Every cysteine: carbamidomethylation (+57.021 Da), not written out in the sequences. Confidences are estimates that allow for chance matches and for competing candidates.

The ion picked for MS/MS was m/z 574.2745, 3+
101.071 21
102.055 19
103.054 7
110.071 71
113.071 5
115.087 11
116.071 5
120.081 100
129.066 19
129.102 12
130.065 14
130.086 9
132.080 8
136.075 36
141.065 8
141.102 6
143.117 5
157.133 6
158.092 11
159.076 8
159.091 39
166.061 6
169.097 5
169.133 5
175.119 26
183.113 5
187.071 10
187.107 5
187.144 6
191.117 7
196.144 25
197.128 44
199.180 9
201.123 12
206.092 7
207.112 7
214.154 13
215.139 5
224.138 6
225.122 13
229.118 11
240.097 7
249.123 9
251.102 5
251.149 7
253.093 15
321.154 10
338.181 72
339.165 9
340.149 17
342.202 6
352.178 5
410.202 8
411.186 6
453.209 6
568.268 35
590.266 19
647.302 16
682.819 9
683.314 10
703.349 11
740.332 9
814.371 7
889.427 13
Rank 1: QLDAFEQWLHDYR
Certainty: 0.99
Modifications: none; Matched intensity: 71%; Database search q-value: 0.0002; Protein: BMA-LAM-3 (bma-lam-3, A0A0I9N666); Neutral mass: 1719.802 Da
Peak annotations: 101.071 is a1+, 102.055 is imm E, 110.071 is imm H, 120.081 is imm F, 136.075 is imm Y, 158.092 is y1-NH3+, 159.076 is int(DA-CO), 159.091 is imm W, 175.119 is y1+, 187.071 is int(DA), 201.123 is int(LD-CO), 214.154 is a2+, 224.138 is b2-H2O+, 225.122 is b2-NH3+, 229.118 is int(LD), 251.149 is int(LH), 253.093 is int(HD), 321.154 is y2-NH3+, 338.181 is y2+, 339.165 is b3-H2O+, 340.149 is b3-NH3+, 352.178 is y5++, 410.202 is b4-H2O+, 411.186 is b4-NH3+, 453.209 is y3+, 568.268 is prec-H2O+++, 590.266 is y4+, 647.302 is y9++, 682.819 is y10++, 683.314 is b11-H2O++, 703.349 is y5+, 740.332 is y11++, 814.371 is b7-H2O+, 889.427 is y6+

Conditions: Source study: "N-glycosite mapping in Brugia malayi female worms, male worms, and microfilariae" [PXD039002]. Species sampled: Brugia malayi. Protease: trypsin. The fragmentation method was HCD, and the measurements were made on Q Exactive.